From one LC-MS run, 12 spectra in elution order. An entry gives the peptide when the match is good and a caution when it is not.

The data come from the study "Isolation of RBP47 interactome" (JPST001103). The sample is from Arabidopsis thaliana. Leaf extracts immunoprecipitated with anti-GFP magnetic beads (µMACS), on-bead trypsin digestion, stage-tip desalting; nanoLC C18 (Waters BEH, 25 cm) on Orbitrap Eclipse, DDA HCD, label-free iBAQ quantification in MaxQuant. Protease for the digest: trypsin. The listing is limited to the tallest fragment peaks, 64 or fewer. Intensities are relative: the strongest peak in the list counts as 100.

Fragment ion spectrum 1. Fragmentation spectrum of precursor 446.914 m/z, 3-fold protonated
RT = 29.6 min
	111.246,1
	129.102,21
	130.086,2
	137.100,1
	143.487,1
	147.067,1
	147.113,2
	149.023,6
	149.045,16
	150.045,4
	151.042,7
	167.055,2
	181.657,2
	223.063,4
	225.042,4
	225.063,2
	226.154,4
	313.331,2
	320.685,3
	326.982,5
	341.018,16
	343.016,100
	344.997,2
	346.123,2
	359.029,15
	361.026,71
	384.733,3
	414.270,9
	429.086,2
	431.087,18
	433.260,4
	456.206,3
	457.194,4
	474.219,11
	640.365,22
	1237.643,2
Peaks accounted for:
ion	m/z
y1	147.113
y4	414.270
y6	640.365
y6++	320.685
y7++	384.733
y8++	433.260
b4	474.219
y1-H2O	129.102
y1-NH3	130.086
b4-H2O	456.206
b4-NH3	457.194
Matches: {"KTEDPKPEPAVK": "probable, 90%"}

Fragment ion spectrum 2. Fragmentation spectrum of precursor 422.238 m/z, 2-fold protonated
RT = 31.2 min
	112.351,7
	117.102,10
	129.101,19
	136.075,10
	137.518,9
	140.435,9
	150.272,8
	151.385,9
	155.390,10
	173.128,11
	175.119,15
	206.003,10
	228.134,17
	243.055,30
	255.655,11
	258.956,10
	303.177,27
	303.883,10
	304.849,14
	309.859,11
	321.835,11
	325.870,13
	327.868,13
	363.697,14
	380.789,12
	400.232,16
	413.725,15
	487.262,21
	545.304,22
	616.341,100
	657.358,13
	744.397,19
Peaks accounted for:
ion	m/z
y1	175.119
y2	303.177
y4	545.304
y5	616.341
y6	744.397
b2	228.134
y6-H2O++	363.697
prec-NH3++	413.725
Matches: {"VQALEQR": "probable, 90%"}

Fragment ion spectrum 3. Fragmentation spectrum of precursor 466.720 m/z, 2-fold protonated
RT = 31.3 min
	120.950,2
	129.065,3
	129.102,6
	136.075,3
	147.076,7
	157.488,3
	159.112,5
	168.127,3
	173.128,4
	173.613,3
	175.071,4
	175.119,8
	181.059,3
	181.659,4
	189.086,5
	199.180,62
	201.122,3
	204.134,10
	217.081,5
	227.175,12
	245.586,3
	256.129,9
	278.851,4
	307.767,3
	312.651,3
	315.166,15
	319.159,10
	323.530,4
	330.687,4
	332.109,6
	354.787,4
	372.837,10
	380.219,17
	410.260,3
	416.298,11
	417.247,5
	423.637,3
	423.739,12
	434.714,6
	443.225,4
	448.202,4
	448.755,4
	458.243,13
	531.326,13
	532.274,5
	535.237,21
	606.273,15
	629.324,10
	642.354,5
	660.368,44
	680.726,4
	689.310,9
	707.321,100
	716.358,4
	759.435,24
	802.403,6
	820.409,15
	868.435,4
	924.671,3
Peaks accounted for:
ion	m/z
y1	175.119
y3	417.247
y4	532.274
y5	629.324
y5++	315.166
y6	716.358
b2	217.081
a2	189.086
Matches: {"ESSPDEIR": "probable, 90%"}

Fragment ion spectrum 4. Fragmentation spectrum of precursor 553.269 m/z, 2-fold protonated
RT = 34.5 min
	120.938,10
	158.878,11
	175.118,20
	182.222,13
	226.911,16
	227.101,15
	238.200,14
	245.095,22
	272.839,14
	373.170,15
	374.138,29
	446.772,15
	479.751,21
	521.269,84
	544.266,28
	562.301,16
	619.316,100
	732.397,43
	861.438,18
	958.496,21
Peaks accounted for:
ion	m/z
y1	175.118
y5	562.301
y6	619.316
y7	732.397
y8	861.438
y9	958.496
y9++	479.751
b2	245.095
b3	374.138
prec-CH4SO++	521.269
prec-H2O++	544.266
int PE	227.101
Matches: {"M(+15.99)PEIGATSQR": "confident, 99%"}

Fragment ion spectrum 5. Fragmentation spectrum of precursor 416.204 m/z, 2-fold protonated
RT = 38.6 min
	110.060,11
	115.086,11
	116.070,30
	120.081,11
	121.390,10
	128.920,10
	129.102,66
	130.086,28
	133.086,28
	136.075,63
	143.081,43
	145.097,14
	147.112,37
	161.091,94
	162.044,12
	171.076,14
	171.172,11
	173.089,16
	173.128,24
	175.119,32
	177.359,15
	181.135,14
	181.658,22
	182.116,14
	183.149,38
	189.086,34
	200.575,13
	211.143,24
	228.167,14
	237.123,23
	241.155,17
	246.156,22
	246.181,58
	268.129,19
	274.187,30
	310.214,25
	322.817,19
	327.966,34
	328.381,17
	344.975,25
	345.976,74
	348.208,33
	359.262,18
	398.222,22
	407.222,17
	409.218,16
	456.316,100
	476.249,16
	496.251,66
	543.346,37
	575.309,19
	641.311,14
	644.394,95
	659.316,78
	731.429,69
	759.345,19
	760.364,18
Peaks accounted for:
ion	m/z
y1	175.119
y3	409.218
y4	496.251
y5	659.316
y6	760.364
b2	173.089
y5-H2O	641.311
a2	145.097
F immonium	120.081
Y immonium	136.075
Matches: {"ATYSSFR": "probable, 95%"}

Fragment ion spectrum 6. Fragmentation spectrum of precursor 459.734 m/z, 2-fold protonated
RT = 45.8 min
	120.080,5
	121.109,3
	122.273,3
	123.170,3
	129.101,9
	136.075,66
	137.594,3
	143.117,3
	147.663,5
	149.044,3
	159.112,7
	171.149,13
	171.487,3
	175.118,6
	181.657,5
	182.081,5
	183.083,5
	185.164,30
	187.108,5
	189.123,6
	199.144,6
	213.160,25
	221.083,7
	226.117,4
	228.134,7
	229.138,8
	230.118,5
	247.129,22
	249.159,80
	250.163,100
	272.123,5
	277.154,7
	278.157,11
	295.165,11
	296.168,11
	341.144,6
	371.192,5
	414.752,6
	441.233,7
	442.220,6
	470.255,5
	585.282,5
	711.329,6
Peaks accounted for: no assignments
Matches: no peptide assigned

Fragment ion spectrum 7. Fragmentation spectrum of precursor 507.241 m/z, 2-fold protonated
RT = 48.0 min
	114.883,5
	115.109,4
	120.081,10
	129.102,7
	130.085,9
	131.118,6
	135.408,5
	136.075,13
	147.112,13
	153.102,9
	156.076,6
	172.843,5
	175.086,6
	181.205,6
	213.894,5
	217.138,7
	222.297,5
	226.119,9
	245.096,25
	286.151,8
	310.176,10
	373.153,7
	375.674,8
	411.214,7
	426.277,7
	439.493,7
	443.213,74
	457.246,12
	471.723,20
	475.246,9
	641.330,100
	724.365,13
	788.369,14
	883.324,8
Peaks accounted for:
ion	m/z
y1	147.112
y2	310.176
y3	457.246
y5	641.330
y6	788.369
y7++	443.213
y8++	471.723
b3	226.119
b4	373.153
y1-H2O	129.102
y1-NH3	130.085
y6-CH4SO	724.365
y7-CH4SO++	411.214
prec-CH4SO++	475.246
int PM(+15.99)	245.096
F immonium	120.081
Y immonium	136.075
Matches: {"AGPM(+15.99)PSFYK": "confident, 99%"}

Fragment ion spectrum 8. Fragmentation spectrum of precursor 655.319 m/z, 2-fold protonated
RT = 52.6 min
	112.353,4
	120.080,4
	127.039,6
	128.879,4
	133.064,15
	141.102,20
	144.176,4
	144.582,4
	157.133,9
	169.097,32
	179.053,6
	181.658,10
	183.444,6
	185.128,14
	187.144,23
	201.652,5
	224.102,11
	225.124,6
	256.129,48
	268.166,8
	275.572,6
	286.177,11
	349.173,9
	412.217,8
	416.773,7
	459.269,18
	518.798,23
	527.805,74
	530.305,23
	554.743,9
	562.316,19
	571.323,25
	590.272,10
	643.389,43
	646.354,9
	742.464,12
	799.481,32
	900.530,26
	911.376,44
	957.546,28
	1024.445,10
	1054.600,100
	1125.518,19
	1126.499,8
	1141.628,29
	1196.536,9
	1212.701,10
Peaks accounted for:
ion	m/z
y3	349.173
y8	911.376
y9	1024.445
y10	1125.518
y11	1196.536
b2	185.128
b3	286.177
y10-NH3++	554.743
y11-NH3++	590.272
b3-H2O	268.166
a2	157.133
Matches: {"IATLSNMTESDK": "probable, 90%"}

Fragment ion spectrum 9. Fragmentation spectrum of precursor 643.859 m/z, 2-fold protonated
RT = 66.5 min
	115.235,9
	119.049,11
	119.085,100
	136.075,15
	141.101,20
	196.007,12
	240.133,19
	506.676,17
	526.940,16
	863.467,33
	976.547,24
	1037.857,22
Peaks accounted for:
ion	m/z
y8	863.467
y9	976.547
b3	240.133
a2	141.101
Y immonium	136.075
Matches: {"APAALGPYSQAIK": "probable, 90%"}

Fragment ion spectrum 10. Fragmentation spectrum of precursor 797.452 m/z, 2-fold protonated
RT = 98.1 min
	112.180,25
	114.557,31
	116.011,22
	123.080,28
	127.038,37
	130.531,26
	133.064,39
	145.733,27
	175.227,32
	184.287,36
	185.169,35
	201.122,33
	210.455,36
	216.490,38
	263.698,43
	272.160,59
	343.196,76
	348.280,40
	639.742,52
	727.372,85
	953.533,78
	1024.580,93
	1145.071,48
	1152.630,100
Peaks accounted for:
ion	m/z
y7	727.372
y9	953.533
y10	1024.580
y11	1152.630
b2	201.122
b3	272.160
b4	343.196
Matches: {"SLAAVQALLSNQGPPK": "probable, 90%"}

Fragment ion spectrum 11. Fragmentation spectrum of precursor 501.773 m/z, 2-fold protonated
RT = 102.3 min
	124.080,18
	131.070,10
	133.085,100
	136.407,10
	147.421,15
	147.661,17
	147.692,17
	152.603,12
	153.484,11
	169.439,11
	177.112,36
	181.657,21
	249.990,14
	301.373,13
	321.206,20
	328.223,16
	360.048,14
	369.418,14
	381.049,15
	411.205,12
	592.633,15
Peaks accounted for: no assignments
Matches: no reliable match

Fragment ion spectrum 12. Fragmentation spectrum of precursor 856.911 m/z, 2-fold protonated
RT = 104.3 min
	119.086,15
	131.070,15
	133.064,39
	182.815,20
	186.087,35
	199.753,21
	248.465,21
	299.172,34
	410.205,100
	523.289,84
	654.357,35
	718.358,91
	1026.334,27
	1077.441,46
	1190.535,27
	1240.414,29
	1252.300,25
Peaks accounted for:
ion	m/z
y6	718.358
y10	1190.535
b4	410.205
b5	523.289
y6-CH4SO	654.357
int GQ	186.087
int LGQ	299.172
Matches: {"(-17.03)-QLGQLLDEDPALM(+15.99)DR": "probable, 90%"}